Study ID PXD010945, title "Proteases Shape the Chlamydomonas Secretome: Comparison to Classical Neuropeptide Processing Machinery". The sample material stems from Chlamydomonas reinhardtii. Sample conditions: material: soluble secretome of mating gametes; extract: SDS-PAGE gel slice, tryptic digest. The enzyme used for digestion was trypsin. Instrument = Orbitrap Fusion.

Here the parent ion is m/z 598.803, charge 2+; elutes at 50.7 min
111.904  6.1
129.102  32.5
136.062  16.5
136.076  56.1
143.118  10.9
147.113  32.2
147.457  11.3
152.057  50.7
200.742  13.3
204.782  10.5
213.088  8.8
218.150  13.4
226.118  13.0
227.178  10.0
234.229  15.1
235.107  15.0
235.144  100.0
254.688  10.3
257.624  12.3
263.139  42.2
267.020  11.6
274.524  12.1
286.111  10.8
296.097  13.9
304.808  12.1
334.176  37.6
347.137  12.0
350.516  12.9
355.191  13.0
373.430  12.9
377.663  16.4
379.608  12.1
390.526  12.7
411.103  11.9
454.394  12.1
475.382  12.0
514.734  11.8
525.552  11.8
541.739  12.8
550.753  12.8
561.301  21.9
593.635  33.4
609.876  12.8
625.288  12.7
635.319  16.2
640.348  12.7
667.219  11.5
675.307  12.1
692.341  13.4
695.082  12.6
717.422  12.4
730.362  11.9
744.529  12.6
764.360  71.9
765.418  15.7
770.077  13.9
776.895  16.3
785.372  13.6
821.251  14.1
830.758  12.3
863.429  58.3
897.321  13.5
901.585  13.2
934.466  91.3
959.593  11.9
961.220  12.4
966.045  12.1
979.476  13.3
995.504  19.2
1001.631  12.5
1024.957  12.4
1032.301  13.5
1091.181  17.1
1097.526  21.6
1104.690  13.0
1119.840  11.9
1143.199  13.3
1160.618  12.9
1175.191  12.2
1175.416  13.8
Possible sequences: {"VYAVEATNMAK": "99%"}
PTMs: none; Intensity explained: 39%; Bonds covered: 7 of 10; Source protein: Protein arginine N-methyltransferase domain-containing protein (CHLRE_12g558100v5, A8JGX5); Residues: 88-98; Observed mass: 1195.591 Da
Peak identities:
y1 147.113
y2 218.150
y6 635.319
y7 764.360
y8 863.429
y9 934.466
y10 1097.526
b2 263.139
b3 334.176
y1-H2O 129.102
a2 235.144
internal TNM 347.137
imm(Y) 136.076